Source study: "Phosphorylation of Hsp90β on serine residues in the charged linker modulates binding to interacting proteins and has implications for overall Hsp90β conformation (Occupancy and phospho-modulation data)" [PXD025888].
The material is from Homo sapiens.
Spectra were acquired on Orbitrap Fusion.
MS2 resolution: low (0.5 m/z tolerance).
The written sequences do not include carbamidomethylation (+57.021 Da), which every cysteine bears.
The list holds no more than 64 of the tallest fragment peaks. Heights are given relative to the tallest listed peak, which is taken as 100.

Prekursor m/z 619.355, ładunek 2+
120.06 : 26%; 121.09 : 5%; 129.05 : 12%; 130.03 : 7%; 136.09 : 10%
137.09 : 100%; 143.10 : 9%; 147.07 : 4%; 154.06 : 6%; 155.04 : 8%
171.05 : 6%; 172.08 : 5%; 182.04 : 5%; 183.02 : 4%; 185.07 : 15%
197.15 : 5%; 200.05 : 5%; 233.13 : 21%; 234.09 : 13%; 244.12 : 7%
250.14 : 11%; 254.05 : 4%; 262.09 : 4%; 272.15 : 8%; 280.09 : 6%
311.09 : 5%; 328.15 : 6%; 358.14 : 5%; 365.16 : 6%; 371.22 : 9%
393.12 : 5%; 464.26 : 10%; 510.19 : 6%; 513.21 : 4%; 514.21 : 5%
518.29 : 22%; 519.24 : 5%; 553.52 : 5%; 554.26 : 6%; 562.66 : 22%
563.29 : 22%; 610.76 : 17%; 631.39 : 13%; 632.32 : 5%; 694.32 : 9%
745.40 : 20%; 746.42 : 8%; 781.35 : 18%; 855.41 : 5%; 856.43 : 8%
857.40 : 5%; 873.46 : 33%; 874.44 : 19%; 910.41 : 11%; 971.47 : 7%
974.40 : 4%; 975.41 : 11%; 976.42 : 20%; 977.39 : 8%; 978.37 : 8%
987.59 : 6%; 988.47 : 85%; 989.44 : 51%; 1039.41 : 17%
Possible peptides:
* LK(+8)DQNIFVSR(+10) (prob. 99%)
Mods: a heavy SILAC label on K2 and a heavy SILAC label on R10; Molecular formula: C42[13C]12H90N10[15N]6O16; Explained intensity: 49%; Cleavages seen: 9 of 9; Protein: RNA-binding protein 28 (RBM28, Q9NW13); Residues: 477-486; Taxon: Homo sapiens
Peak assignments:
120.06 : 26% <Imm-F>; 121.09 : 5% <?>; 129.05 : 12% <?>; 130.03 : 7% <?>; 136.09 : 10% <?>
137.09 : 100% <?>; 143.10 : 9% <?>; 147.07 : 4% <?>; 154.06 : 6% <?>; 155.04 : 8% <?>
171.05 : 6% <?>; 172.08 : 5% <?>; 182.04 : 5% <?>; 183.02 : 4% <?>; 185.07 : 15% <y1>
197.15 : 5% <?>; 200.05 : 5% <?>; 233.13 : 21% <b2-NH3>; 234.09 : 13% <?>; 244.12 : 7% <?>
250.14 : 11% <b2>; 254.05 : 4% <y2-H2O>; 262.09 : 4% <?>; 272.15 : 8% <y2>; 280.09 : 6% <?>
311.09 : 5% <?>; 328.15 : 6% <?>; 358.14 : 5% <?>; 365.16 : 6% <b3>; 371.22 : 9% <y3>
393.12 : 5% <?>; 464.26 : 10% <?>; 510.19 : 6% <?>; 513.21 : 4% <?>; 514.21 : 5% <?>
518.29 : 22% <y4>; 519.24 : 5% <y4 iso1>; 553.52 : 5% <?>; 554.26 : 6% <?>; 562.66 : 22% <?>
563.29 : 22% <y9^2+>; 610.76 : 17% <?>; 631.39 : 13% <y5>; 632.32 : 5% <y5 iso1>; 694.32 : 9% <?>
745.40 : 20% <y6>; 746.42 : 8% <y6 iso1>; 781.35 : 18% <?>; 855.41 : 5% <y7-H2O>; 856.43 : 8% <y7-NH3>
857.40 : 5% <y7-NH3 iso1>; 873.46 : 33% <y7>; 874.44 : 19% <y7 iso1>; 910.41 : 11% <?>; 971.47 : 7% <y8-NH3>
974.40 : 4% <?>; 975.41 : 11% <?>; 976.42 : 20% <?>; 977.39 : 8% <?>; 978.37 : 8% <?>
987.59 : 6% <?>; 988.47 : 85% <y8>; 989.44 : 51% <y8 iso1>; 1039.41 : 17% <?>